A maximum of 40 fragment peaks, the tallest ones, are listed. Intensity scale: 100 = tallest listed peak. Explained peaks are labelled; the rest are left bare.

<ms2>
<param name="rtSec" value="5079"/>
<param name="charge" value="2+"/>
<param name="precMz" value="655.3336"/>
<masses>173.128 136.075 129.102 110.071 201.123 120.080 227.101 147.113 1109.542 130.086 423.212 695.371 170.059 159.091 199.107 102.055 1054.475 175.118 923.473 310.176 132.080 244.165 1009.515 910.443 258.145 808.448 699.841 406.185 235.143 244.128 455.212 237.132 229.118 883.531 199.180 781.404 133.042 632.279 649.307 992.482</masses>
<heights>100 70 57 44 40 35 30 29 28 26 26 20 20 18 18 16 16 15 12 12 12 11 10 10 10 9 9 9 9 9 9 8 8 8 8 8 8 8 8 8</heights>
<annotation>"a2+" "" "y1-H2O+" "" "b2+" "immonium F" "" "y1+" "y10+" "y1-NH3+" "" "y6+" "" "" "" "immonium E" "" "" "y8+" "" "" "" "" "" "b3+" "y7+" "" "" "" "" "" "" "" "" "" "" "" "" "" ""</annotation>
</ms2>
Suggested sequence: SLGEDISFNTVK (very high)
Mods: none; Theoretical neutral mass: 1308.6561 Da; Intensity explained: 47%; Bonds covered: 6 of 11; From protein: DOCK9_10_11 (MEDL_69289, A0A8S3VSX7); Protein positions: 853-864; Taxon: Mytilus edulis; Order taken from the database: S1-L2, S7-V11

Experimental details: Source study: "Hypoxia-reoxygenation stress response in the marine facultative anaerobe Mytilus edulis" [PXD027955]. The sample was sourced from Mytilus edulis. Sample conditions: material: digestive gland mitochondria; extract: phosphoprotein enrichment; treatment: normoxic control. Proteins were digested with trypsin. The mass spectrometer used for acquisition was Q Exactive.